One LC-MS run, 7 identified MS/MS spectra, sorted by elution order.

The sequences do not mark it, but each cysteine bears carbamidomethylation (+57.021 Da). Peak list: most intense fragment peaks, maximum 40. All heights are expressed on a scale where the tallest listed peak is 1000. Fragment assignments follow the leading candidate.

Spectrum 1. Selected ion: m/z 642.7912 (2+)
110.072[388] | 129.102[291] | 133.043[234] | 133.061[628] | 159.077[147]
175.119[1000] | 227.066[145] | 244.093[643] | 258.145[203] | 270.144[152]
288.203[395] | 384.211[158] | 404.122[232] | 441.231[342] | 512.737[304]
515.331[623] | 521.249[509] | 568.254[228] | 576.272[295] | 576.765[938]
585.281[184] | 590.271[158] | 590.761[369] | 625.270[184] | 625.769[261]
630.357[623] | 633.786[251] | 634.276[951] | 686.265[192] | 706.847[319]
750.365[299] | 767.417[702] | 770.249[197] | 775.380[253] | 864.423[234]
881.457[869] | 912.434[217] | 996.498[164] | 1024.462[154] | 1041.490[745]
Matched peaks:
ion	m/z
y1	175.12
y2	288.20
y4	515.33
y5	630.36
y6	767.42
y6 2+	384.21
y7	881.46
y7 2+	441.23
y8	1041.49
y8 2+	521.25
y9 2+	585.28
b2	244.09
b3	404.12
b6	770.25
y7-NH3	864.42
y8-NH3	1024.46
y8-NH3 2+	512.74
y9-H2O 2+	576.27
y9-NH3 2+	576.77
b2-NH3	227.07
p-H2O 2+	633.79
p-NH3 2+	634.28
Imm-H	110.07
Imm-C(cam)	133.04
Peptide matches:
- DQCNHDNILR 99%
Monoisotopic mass: 1283.5677 Da
Share of listed intensity explained: 73%
Backbone bonds with an ion: 8 of 9
Species: Homo sapiens
Neutral mass: 1283.568 Da

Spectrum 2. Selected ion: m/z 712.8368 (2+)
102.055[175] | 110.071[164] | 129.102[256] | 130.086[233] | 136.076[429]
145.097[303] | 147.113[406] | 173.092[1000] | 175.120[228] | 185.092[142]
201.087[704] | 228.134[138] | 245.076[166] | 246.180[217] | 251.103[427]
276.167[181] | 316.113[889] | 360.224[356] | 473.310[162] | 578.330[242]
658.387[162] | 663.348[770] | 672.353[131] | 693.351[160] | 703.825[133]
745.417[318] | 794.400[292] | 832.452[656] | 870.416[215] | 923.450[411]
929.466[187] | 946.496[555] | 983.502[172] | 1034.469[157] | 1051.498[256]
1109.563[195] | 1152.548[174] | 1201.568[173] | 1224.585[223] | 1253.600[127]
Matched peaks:
ion	m/z
y1	147.11
y2	246.18
y3	360.22
y4	473.31
y6	658.39
y7	745.42
y8	832.45
y9	946.50
y10	1109.56
y11	1224.59
b2	201.09
b3	316.11
y1-H2O	129.10
y1-NH3	130.09
y9-NH3	929.47
a2	173.09
p-H2O 2+	703.83
int. LN	228.13
int. ED	245.08
Imm-E	102.06
Imm-Y	136.08
Peptide matches:
- AEDYNSSNALNVK 99%
Monoisotopic mass: 1423.6579 Da
Share of listed intensity explained: 62%
Backbone bonds with an ion: 10 of 12
Species: Homo sapiens
Neutral mass: 1423.659 Da

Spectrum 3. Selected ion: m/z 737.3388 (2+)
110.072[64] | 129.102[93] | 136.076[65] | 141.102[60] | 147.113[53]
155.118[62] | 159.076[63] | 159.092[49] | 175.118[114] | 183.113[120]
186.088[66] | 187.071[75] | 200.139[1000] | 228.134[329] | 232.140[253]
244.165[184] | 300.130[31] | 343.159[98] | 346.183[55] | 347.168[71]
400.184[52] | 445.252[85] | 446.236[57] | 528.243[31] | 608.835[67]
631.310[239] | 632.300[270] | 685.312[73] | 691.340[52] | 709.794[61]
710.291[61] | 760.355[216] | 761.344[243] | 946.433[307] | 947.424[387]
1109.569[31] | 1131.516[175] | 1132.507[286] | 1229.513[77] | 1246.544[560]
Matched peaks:
ion	m/z
y1	175.12
y2	232.14
y3	346.18
y4	445.25
y6	631.31
y7	760.36
y8	946.43
y10	1131.52
y11	1246.54
b2	228.13
b3	343.16
b4	400.18
b5	528.24
y11-NH3	1229.51
a2	200.14
int. EG-CO	159.08
int. GQ	186.09
int. EG	187.07
Imm-W	159.09
Peptide matches:
- NIN[Deamidated]GQWEGEVNGR 98%
Monoisotopic mass: 1472.6644 Da
Share of listed intensity explained: 62%
Backbone bonds with an ion: 10 of 12
Species: Homo sapiens
Neutral mass: 1472.663 Da

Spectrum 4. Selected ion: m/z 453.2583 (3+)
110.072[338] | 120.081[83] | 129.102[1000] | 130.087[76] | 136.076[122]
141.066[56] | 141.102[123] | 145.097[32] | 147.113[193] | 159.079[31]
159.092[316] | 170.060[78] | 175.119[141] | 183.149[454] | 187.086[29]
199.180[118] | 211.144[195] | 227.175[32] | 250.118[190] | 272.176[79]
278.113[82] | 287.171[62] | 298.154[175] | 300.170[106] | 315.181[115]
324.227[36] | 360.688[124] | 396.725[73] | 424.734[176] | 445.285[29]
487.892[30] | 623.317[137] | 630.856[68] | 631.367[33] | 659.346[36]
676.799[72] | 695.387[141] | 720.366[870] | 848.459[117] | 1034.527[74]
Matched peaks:
ion	m/z
y1	175.12
y5	623.32
y6	720.37
y6 2+	360.69
y7	848.46
y7 2+	424.73
y10 2+	630.86
b2	211.14
b3	324.23
a2	183.15
int. LI-CO	199.18
int. LI	227.18
int. IW-CO	272.18
int. IW	300.17
int. WK	315.18
Imm-Y	136.08
Imm-W	159.09
Peptide matches:
- PLIWKPGYLDR 99%
Monoisotopic mass: 1356.7554 Da
Share of listed intensity explained: 51%
Backbone bonds with an ion: 7 of 10
Species: Homo sapiens
Neutral mass: 1356.753 Da

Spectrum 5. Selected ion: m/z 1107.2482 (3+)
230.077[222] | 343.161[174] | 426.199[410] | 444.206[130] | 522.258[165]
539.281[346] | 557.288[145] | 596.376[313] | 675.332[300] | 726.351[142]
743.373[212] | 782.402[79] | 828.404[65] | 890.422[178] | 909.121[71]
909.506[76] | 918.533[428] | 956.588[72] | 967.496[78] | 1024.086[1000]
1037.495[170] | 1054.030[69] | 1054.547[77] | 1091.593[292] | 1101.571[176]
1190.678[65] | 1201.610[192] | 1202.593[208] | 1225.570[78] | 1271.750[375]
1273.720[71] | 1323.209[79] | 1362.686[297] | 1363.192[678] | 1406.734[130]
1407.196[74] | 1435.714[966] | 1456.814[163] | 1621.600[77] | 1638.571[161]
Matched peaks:
ion	m/z
y7	675.33
y10	890.42
y11	1037.50
y13	1225.57
y15	1435.71
y16 2+	782.40
y24 2+	1201.61
y27 2+	1362.69
b6	596.38
b9	918.53
b15	1456.81
b26 2+	1323.21
b28-NH3 2+	1406.73
p-NH3 3+	1101.57
int. SAPS	343.16
int. PPSVSA	539.28
y27 2+ M+1	1363.19
Peptide matches:
- KLGPISPPQPPSVSAWNKPLTSFGSAPSSEGAK 90%
Monoisotopic mass: 3318.7248 Da
Share of listed intensity explained: 53%
Backbone bonds with an ion: 9 of 32
Species: Homo sapiens
Neutral mass: 3318.723 Da

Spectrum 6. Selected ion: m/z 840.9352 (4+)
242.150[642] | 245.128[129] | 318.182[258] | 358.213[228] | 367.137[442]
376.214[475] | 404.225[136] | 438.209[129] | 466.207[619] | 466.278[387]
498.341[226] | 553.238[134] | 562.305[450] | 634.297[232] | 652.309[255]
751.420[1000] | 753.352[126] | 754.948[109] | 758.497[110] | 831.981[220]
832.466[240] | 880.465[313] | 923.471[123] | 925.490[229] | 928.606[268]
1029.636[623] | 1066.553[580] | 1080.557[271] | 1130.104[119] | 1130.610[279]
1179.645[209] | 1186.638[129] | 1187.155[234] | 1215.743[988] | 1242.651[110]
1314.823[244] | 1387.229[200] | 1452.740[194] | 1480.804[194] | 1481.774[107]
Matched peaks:
ion	m/z
y3	404.23
y6	751.42
y6 2+	376.21
y7	880.47
y8	1066.55
y12	1480.80
y18 2+	1080.56
y19 2+	1130.10
y20 2+	1186.64
b2	242.15
y19 2+ M+1	1130.61
Peptide matches:
- LQSQMSGQQLVEQSHVVLSTLWEPHITQR as its M+1 isotope 90%
Monoisotopic mass: 3358.7092 Da
Share of listed intensity explained: 35%
Backbone bonds with an ion: 9 of 28
Species: Homo sapiens
Neutral mass: 3359.712 Da (M+1 peak)

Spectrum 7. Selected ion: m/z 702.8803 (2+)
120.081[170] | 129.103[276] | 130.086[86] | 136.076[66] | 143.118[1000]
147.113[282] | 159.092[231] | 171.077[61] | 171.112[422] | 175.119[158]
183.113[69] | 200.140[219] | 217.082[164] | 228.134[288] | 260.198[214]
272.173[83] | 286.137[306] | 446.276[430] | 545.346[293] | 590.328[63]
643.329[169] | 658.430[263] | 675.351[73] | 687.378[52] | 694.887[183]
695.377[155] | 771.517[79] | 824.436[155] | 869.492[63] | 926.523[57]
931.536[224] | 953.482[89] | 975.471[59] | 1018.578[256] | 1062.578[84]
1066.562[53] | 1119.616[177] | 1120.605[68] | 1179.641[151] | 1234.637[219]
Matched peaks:
ion	m/z
y1	147.11
y2	260.20
y3	446.28
y4	545.35
y5	658.43
y6	771.52
y7	931.54
y8	1018.58
y9	1119.62
y10	1234.64
b2	171.11
b3	286.14
y1-H2O	129.10
y1-NH3	130.09
a2	143.12
int. DT	217.08
Imm-W	159.09
Peptide matches:
- GLDTSCILVWLK 99%
Monoisotopic mass: 1403.7483 Da
Share of listed intensity explained: 66%
Backbone bonds with an ion: 10 of 11
Species: Homo sapiens
Neutral mass: 1403.746 Da

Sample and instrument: Species of origin: Homo sapiens. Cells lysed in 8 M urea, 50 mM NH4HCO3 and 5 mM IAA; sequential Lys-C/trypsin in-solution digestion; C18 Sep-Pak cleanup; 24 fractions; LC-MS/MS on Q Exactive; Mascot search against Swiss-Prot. The sample: run type: fraction series; strain: Hep3B; material: cells; health: hepatocellular carcinoma; method: Q Exactive, data-dependent LC-MS/MS; fraction: fraction 18. Peptides were fragmented with HCD.